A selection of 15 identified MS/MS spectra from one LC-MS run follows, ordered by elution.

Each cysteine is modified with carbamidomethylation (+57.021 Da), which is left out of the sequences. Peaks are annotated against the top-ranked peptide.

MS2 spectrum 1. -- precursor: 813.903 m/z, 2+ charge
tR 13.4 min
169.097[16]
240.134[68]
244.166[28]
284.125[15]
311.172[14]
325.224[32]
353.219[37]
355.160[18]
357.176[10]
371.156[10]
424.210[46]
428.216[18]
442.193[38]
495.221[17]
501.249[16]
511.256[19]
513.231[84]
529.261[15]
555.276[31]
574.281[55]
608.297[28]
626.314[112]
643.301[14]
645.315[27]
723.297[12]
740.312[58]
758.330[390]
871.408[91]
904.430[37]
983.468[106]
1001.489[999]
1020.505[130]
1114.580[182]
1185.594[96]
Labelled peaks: 244.166: y2, 574.281: y5, 645.315: y6, 904.430: y9, 1001.489: y10, 501.249: y10^2+, 1114.580: y11, 371.156: b4, 442.193: b5, 513.231: b6, 626.314: b7, 495.221: b6-18, 608.297: b7-18, 169.097: int. PA, 240.134: int. PAA, 284.125: int. DPA, 353.219: int. PAAL, 355.160: int. DPAA, 357.176: int. PSTA, 428.216: int. PSTAA, 529.261: int. PSTAAT
Top candidate: ASDPAALPSTAATNDPK, 0.99

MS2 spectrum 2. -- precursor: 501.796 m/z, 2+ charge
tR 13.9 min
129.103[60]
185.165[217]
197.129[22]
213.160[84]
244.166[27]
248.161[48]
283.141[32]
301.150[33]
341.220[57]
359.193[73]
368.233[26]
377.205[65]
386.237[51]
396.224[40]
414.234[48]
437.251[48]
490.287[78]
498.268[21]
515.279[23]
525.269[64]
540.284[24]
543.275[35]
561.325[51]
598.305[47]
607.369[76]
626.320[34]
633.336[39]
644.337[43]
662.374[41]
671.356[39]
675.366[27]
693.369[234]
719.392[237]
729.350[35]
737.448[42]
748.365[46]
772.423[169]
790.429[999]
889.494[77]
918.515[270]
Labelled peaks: 248.161: y2, 377.205: y3, 490.287: y4, 561.325: y5, 662.374: y6, 719.392: y7, 790.429: y8, 889.494: y9, 213.160: b2, 341.220: b4, 129.103: y1-18, 359.193: y3-18, 772.423: y8-18, 185.165: a2, 301.150: int. AGTA
Top candidate: LVAGTALETK, 0.99

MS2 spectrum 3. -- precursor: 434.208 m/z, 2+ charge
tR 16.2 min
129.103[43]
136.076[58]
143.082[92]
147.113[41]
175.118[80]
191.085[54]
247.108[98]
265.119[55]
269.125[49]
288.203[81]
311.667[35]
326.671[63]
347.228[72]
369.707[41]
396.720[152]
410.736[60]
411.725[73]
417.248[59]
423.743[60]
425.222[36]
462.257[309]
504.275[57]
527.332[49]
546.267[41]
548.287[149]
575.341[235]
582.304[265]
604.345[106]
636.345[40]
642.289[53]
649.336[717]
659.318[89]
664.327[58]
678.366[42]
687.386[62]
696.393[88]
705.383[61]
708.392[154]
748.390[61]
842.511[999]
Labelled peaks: 175.118: y1, 288.203: y2, 417.248: y3, 548.287: y4, 649.336: y5, 191.085: a2
Top candidate: SMTMEIR, 0.99

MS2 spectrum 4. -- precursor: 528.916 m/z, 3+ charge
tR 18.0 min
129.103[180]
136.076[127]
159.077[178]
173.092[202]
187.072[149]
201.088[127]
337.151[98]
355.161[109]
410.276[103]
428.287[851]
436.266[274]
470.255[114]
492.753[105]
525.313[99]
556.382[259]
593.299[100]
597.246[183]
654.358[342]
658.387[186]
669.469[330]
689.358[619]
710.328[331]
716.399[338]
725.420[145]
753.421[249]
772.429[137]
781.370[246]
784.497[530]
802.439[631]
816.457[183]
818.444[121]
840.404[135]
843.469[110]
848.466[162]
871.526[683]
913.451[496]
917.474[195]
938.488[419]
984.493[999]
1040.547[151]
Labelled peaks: 525.313: y5, 654.358: y6, 753.421: y7, 913.451: y8, 984.493: y9, 492.753: y9^2+, 201.088: b2, 129.103: y1-18, 173.092: a2
Top candidate: AEEDGVACVEHIAGK, 0.90

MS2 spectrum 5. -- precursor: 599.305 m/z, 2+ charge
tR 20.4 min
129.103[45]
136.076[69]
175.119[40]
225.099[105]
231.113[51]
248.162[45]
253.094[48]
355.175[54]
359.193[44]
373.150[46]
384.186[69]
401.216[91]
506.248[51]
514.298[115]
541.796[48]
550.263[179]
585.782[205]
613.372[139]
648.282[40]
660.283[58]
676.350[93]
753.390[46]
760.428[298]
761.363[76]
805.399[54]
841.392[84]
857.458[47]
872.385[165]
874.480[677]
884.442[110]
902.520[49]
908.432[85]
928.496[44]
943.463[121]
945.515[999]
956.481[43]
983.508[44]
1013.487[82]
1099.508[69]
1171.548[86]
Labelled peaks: 753.390: y5, 884.442: y6, 1013.487: y7, 129.103: y1-18, 136.076: immonium Y
Top candidate: ALEMYKEWK, 0.90

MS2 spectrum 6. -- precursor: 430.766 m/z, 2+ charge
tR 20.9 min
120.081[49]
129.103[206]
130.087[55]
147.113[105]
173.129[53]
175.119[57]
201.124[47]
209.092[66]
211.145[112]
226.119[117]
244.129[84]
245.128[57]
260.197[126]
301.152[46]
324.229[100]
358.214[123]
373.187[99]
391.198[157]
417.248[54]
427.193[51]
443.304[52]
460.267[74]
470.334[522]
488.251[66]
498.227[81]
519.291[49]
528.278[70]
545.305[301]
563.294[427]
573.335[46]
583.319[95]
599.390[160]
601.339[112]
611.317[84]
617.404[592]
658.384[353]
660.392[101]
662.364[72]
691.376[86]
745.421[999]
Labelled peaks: 147.113: y1, 260.197: y2, 470.334: y4, 617.404: y5, 244.129: b2, 391.198: b3, 488.251: b4, 601.339: b5, 129.103: y1-18, 130.087: y1-17, 226.119: b2-18, 373.187: b3-18, 583.319: b5-18, 324.229: int. PLL, 358.214: int. FPL, 120.081: immonium F
Top candidate: DKFPLLK, 0.99

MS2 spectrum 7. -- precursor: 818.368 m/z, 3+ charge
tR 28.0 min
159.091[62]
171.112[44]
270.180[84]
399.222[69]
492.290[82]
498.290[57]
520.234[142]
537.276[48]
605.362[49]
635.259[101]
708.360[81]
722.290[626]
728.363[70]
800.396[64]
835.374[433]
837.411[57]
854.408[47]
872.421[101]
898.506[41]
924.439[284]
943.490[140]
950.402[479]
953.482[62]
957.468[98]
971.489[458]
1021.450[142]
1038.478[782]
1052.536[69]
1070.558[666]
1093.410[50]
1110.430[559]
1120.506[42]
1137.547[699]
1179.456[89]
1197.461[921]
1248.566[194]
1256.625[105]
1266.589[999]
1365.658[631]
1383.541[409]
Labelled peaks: 520.234: y4, 635.259: y5, 722.290: y6, 835.374: y7, 950.402: y8, 1110.430: y9, 1197.461: y10, 1383.541: y11, 171.112: b2, 728.363: b7, 872.421: b9, 971.489: b10, 1070.558: b11, 1256.625: b12, 1093.410: y9-17, 1179.456: y10-18, 854.408: b9-18, 953.482: b10-18, 943.490: a10, 159.091: immonium W
Top candidate: IGTYVGHSGVVWSCDISDESER, 0.99

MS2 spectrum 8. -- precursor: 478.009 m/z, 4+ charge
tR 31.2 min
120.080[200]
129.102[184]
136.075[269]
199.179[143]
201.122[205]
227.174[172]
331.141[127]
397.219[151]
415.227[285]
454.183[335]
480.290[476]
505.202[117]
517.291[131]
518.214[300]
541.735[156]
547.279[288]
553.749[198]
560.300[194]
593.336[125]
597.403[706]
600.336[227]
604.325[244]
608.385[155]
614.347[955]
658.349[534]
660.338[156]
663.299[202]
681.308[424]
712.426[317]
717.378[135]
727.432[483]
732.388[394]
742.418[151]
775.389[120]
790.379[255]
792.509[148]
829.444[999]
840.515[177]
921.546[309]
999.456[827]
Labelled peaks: 480.290: y4, 608.385: y5, 792.509: y7, 921.546: y8, 129.102: y1-18, 120.080: immonium F
Top candidate: GAFQELDQVEALKPHVK, 0.90

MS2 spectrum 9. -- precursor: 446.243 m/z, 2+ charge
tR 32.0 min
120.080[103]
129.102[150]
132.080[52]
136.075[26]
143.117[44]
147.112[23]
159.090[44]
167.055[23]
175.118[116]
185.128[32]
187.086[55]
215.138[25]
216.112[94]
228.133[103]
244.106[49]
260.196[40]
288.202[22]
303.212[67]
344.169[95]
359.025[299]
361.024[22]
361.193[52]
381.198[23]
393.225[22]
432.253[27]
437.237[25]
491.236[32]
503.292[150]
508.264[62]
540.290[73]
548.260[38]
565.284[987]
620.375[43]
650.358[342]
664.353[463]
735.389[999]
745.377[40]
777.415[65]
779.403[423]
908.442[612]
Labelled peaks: 175.118: y1, 361.193: y2, 508.264: y3, 565.284: y4, 664.353: y5, 735.389: y6, 228.133: b3, 344.169: y2-17, 491.236: y3-17, 548.260: y4-17, 129.102: a2, 437.237: p-18^2+, 120.080: immonium F, 159.090: immonium W
Top candidate: GVAVGFWR, 0.99
Probable co-eluting peptide: GWALEEFAEKR, 3+, precursor 445.89. Ions: 244.106: b2, 303.212: y2, 432.253: y3, 503.292: y4, 650.358: y5, 779.403: y6, 908.442: y7

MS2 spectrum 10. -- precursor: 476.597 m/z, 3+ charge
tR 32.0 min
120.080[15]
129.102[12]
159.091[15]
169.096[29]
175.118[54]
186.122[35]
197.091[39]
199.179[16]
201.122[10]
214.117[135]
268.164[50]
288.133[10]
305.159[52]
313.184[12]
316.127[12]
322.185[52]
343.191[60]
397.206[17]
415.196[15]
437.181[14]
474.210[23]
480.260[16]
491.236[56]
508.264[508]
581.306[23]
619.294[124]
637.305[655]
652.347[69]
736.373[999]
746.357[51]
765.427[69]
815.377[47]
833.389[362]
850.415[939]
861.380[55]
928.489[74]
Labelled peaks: 175.118: y1, 480.260: y4, 581.306: y5, 652.347: y6, 765.427: y7, 928.489: y8, 199.179: a2
Top candidate: LLLCYLATHPAR, 0.90

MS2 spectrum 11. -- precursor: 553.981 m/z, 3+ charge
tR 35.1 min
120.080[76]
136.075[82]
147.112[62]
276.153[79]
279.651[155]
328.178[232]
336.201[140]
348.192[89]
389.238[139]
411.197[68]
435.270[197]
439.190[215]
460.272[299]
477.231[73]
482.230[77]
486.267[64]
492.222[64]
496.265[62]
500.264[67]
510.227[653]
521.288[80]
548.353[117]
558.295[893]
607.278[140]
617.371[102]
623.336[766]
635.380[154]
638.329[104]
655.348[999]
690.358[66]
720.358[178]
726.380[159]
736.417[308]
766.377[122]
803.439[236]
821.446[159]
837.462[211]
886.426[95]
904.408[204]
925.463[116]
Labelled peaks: 558.295: y6, 279.651: y6^2+, 655.348: y7, 328.178: y7^2+, 726.380: y8, 336.201: b3, 435.270: b4, 548.353: b5, 635.380: b6, 617.371: b6-18, 486.267: int. VISW
Top candidate: VVHVISWLAPPAGASR, 0.90

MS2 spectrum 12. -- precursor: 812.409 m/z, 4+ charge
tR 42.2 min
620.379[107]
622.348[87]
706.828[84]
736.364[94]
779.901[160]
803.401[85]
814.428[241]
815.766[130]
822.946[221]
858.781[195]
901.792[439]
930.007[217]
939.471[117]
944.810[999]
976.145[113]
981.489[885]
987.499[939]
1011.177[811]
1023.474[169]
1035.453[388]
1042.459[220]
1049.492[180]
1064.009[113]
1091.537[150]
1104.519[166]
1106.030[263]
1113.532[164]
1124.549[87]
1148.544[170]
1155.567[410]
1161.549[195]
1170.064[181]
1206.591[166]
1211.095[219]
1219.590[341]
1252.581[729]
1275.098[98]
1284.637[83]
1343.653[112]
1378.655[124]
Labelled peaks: 622.348: y5, 822.946: y14^2+, 930.007: y16^2+, 815.766: y21^3+, 858.781: y22^3+, 901.792: y23^3+, 944.810: y24^3+, 987.499: y25^3+, 1011.177: y26^3+, 814.428: y14-17^2+, 1343.653: y23-17^2+
Top candidate: GGTAQEEESLRDDLTPYREPPAVLVQFTK, 0.90

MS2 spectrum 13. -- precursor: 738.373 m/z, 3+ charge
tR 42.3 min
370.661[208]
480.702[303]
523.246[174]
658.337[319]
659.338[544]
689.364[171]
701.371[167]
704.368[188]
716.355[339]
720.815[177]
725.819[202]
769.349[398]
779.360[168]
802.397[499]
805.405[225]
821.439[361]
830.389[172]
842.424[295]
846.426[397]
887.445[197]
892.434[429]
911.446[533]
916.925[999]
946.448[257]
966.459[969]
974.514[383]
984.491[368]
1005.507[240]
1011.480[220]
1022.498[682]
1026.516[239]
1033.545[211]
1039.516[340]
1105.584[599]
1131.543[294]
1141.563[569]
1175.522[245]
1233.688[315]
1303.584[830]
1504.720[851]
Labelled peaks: 658.337: y6, 805.405: y7, 1504.720: y13, 802.397: y14^2+, 916.925: y16^2+, 966.459: y17^2+, 846.426: b16-18^2+
Top candidate: APLVNDVADVEREFPGELDK, 0.90

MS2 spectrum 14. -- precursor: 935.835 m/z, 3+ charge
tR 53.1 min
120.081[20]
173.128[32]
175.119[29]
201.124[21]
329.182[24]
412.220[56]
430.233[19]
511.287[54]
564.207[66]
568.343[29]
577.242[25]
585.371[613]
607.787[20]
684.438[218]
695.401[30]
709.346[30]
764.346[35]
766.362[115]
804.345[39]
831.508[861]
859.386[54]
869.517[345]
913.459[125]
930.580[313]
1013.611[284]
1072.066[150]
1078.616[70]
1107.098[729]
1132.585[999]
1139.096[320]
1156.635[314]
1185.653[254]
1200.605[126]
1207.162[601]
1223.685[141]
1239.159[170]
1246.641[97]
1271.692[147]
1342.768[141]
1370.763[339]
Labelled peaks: 175.119: y1, 585.371: y5, 684.438: y6, 831.508: y7, 930.580: y8, 1139.096: y21^2+, 1239.159: y23^2+, 201.124: b2, 329.182: b3, 430.233: b4, 869.517: b8, 1370.763: b13, 568.343: y5-17, 1013.611: y9-64, 1207.162: y23-64^2+, 412.220: b4-18, 511.287: b5-18, 695.401: b7-18, 173.128: a2, 120.081: immonium F
Top candidate: SLQTVALRPSGIFGEGDM[Oxidation]VFVPTLVR, 0.90

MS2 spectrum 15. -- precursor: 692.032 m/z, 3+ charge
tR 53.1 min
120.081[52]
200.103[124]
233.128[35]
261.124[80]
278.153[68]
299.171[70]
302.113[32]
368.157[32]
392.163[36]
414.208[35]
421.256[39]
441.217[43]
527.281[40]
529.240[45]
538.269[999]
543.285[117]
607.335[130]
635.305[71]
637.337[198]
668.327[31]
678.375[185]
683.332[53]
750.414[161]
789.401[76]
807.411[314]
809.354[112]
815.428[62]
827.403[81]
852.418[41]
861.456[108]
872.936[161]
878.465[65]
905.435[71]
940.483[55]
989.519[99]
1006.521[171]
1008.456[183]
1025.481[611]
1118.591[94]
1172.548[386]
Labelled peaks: 278.153: y2, 441.217: y3, 538.269: y4, 637.337: y5, 750.414: y6, 200.103: b2, 299.171: b3, 527.281: b5, 827.403: b7, 940.483: b8, 261.124: y2-17, 861.456: y7-17, 989.519: y8-17, 302.113: int. DW, 392.163: int. PYM, 529.240: int. LDWN
Top candidate: AQVLDWNLQQQLVPYMK, 0.99

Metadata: Sample organism: Polytomella sp. SAG 198.80. Sample details: strain: SAG 198.80; material: cells; medium: HAP medium with acetate (1 gC/L); time: exponential growth phase. Proteins were subjected to digestion with trypsin. The peptides were measured on Q Exactive HF.